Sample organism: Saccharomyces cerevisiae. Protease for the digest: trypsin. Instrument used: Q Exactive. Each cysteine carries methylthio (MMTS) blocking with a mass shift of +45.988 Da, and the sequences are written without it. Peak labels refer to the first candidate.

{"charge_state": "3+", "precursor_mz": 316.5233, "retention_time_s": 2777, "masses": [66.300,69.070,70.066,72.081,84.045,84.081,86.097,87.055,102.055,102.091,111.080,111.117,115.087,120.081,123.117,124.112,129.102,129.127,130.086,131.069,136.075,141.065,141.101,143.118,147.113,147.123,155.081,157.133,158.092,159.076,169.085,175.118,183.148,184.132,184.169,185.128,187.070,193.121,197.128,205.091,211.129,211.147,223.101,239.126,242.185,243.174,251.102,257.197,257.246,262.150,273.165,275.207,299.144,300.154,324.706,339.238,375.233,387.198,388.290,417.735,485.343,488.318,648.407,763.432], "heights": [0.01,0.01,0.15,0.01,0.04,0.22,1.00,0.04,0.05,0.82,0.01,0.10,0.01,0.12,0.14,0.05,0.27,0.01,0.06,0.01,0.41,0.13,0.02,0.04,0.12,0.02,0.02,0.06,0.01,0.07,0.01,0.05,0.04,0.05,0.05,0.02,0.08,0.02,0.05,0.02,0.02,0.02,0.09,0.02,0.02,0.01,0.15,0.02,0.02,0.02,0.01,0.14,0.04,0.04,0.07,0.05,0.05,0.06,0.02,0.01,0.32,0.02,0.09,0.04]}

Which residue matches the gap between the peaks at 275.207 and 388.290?
It works out to 113.083, which fits leucine or isoleucine (L/I) (residue mass 113.084).

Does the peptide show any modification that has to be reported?
None.

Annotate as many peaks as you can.
147.113 = y1 +K; 275.207 = y2 +K; 388.290 = y3 +I; 485.343 = y4 +P; 243.174 = y4^2; 648.407 = y5 +Y; 324.706 = y5^2; 763.432 = y6 +D; 417.735 = y7^2 +A; 185.128 = b2 +LA; 300.154 = b3 +D; 129.102 = y1-18; 130.086 = y1-17; 257.197 = y2-18; 157.133 = a2; 159.076 = int(AD-28); 187.070 = int(AD); 242.185 = int(IK); 339.238 = int(PIK); 70.066 = imm(P); 84.081 = imm(K-17); 86.097 = imm(L/I); 136.075 = imm(Y)

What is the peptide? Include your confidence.
LADYPIKK
Chance of being right: 99%

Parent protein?
Ribosomal lysine N-methyltransferase 4 (RKM4, Q12504), residues 410 to 417.

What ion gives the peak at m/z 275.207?
m/z 275.207 is y2: the last 2 residues (KK), charge 1+.

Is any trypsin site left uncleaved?
The peptide has 1, after K7.